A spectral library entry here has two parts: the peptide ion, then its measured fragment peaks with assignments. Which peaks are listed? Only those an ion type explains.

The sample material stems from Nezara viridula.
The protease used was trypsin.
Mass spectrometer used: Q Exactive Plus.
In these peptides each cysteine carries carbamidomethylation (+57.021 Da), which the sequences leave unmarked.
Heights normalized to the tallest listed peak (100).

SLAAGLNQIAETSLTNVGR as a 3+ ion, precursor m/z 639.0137
  171.112;5 (GL internal)
  173.128;100 (a2)
  197.128;6 (LT-H2O internal)
  201.123;71 (b2)
  215.140;5 (LT internal)
  232.139;17 (y2)
  243.109;19 (NQ internal)
  272.160;39 (b3)
  356.192;6 (LNQ internal)
  382.205;7 (b5-H2O)
  400.220;5 (b5)
  445.249;25 (y4)
  495.293;6 (b6-H2O)
  546.299;99 (y5)
  627.345;5 (b7)
  659.381;44 (y6)
  738.384;6 (b8-NH3)
  746.414;57 (y7)
  755.404;34 (b8)
  847.462;57 (y8)
  868.482;13 (b9)
  976.505;46 (y9)
  1029.528;24 (y10-H2O)
  1047.539;78 (y10)
Probability: 0.99

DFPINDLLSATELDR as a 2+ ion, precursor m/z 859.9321
  120.080;11 (F immonium)
  175.118;29 (y1)
  183.149;33 (PI-CO internal)
  211.144;33 (PI internal)
  235.108;38 (a2)
  263.102;27 (b2)
  325.185;14 (PIN internal)
  343.160;8 (IND internal)
  360.155;10 (b3)
  403.228;8 (y3)
  440.213;45 (PIND internal)
  704.355;13 (y6)
  720.382;10 (y13-NH3^2)
  728.886;63 (y13^2)
  791.391;100 (y7)
  904.463;60 (y8)
  1017.563;29 (y9)
  1132.582;34 (y10)
  1246.626;73 (y11)
  1359.701;11 (y12)
  1456.746;11 (y13)
Probability: 0.99

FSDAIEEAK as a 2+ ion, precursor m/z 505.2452
  84.045;1 (E-H2O immonium)
  84.081;3 (K-NH3 immonium)
  86.097;7 (L/I immonium)
  102.055;2 (E immonium)
  120.081;100 (F immonium)
  129.102;4 (y1-H2O)
  130.086;2 (y1-NH3)
  147.113;5 (y1)
  201.123;1 (y2-NH3)
  203.066;2 (SD internal)
  207.113;27 (a2)
  217.097;2 (b2-H2O)
  218.150;8 (y2)
  235.107;12 (b2)
  259.092;1 (EE internal)
  274.102;3 (SDA internal)
  300.154;2 (DAI internal)
  329.182;4 (y3-H2O)
  330.129;2 (EEA internal)
  332.124;4 (b3-H2O)
  347.192;4 (y3)
  350.134;5 (b3)
  421.172;2 (b4)
  443.213;2 (AIEE internal)
  458.224;3 (y4-H2O)
  476.233;9 (y4)
  589.319;8 (y5)
  642.339;1 (y6-H2O)
  660.355;10 (y6)
  775.382;24 (y7)
  844.404;2 (y8-H2O)
  862.413;20 (y8)
Probability: 0.99

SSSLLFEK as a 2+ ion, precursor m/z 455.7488
  84.045;7 (E-H2O immonium)
  84.081;8 (K-NH3 immonium)
  86.097;100 (L/I immonium)
  102.055;14 (E immonium)
  120.081;13 (F immonium)
  129.102;13 (y1-H2O)
  130.086;6 (y1-NH3)
  147.076;43 (a2)
  147.112;18 (y1)
  157.060;5 (b2-H2O)
  173.128;10 (SL-CO internal)
  175.071;22 (b2)
  201.123;8 (SL internal)
  227.174;1 (LL internal)
  233.164;2 (LF-CO internal)
  244.092;9 (b3-H2O)
  258.144;6 (y2-H2O)
  261.159;4 (LF internal)
  262.104;1 (b3)
  276.155;8 (y2)
  277.117;2 (FE internal)
  314.208;7 (SLL internal)
  359.711;3 (y6-H2O^2)
  423.223;19 (y3)
  519.275;4 (y4-NH3)
  536.307;22 (y4)
  649.390;10 (y5)
  736.422;26 (y6)
  823.450;4 (y7)
Probability: 0.99

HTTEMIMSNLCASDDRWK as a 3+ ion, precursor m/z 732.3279
  202.082;11 (SN internal)
  239.113;48 (b2)
  333.121;5 (MSN internal)
  357.166;4 (b6^2)
  362.136;9 (TEM internal)
  403.693;10 (y6^2)
  439.210;4 (y7^2)
  451.193;5 (b4-H2O)
  457.200;13 (b8-H2O^2)
  466.202;10 (b8^2)
  469.204;10 (b4)
  489.292;19 (y3)
  514.221;5 (b9-H2O^2)
  519.229;13 (y8^2)
  575.770;14 (y9^2)
  600.242;35 (b5)
  604.318;30 (y4)
  676.308;10 (y11^2)
  695.317;21 (b6-H2O)
  713.326;70 (b6)
  719.350;16 (y5)
  726.320;36 (prec-H2O^3)
  726.655;58 (prec-NH3^3)
  789.355;4 (y6-NH3)
  798.367;11 (y13^2)
  806.377;54 (y6)
  826.357;11 (b7-H2O)
  844.366;25 (b7)
  863.890;6 (y14^2)
  877.414;71 (y7)
  913.391;12 (b8-H2O)
  931.401;14 (b8)
  978.932;28 (y16^2)
  1019.435;5 (y8-H2O)
  1020.422;12 (y8-NH3)
  1027.431;21 (b9-H2O)
  1029.458;18 (y17^2)
  1037.446;100 (y8)
  1045.439;32 (b9)
  1150.521;23 (y9)
  1158.528;15 (b10)
  1264.582;11 (y10)
  1351.611;18 (y11)
  1482.650;11 (y12)
  1483.646;13 (y12 iso1)
Probability: 0.99